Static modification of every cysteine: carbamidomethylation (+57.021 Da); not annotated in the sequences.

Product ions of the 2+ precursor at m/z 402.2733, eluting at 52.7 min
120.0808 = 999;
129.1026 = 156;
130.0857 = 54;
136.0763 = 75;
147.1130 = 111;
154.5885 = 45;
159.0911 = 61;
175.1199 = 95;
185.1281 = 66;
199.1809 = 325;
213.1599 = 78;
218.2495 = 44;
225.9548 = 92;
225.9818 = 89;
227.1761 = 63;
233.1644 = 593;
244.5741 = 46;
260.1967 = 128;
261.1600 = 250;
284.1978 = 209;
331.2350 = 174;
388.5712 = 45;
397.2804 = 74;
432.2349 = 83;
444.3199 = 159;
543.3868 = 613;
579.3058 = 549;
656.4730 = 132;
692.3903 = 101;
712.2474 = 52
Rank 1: FLVIALK (confidence 75%); alternatively FLVLALK (confidence 25%)
These differ only by I and L, which have the same mass.
Observed mass: 802.532 Da
Fragment ions for the first candidate:
120.0808,imm(F)
129.1026,y(1)-18
130.0857,y(1)-17
147.1130,y(1)
185.1281,internal-IA
213.1599,internal-LV
233.1644,a(2)
260.1967,y(2)
261.1600,b(2)
284.1978,internal-VIA
331.2350,y(3)
397.2804,internal-LVIA
444.3199,y(4)
543.3868,y(5)
656.4730,y(6)

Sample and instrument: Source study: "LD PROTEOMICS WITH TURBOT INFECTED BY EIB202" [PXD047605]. The biological source of the sample is Scophthalmus maximus. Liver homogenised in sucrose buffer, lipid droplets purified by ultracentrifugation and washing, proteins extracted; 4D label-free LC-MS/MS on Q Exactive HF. Conditions of this sample: material: liver lipid droplets; time: 48 hours post-injection; treatment: PBS injection (control). Proteins were subjected to digestion with trypsin. Peptides were fragmented with HCD and the spectra were recorded on Q Exactive HF.